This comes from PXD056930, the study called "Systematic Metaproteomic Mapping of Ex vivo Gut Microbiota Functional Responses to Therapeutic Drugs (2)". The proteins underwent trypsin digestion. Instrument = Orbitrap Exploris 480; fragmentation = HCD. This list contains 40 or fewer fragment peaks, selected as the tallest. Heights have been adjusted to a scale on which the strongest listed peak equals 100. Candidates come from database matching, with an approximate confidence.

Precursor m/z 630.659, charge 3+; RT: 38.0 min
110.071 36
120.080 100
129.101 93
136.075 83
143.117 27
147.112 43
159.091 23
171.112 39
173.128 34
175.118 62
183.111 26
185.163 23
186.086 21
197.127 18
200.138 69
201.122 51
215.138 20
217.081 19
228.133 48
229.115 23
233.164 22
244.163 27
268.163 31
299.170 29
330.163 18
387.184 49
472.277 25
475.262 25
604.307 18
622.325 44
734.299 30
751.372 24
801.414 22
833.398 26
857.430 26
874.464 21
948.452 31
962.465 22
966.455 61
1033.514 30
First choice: VTDIEPGLVGGTEFSNVR
Confidence: 0.90
Modified residues: none; Explained intensity: 36%; Bond coverage: 6 of 17; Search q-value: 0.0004
Assigned peaks: 120.080 (Imm-F), 173.128 (a2), 175.118 (y1), 183.111 (b2-H2O), 201.122 (b2), 268.163 (int PGL), 330.163 (int TDI), 475.262 (y4), 604.307 (y5-H2O), 622.325 (y5), 751.372 (y6), 948.452 (y9-H2O), 966.455 (y9)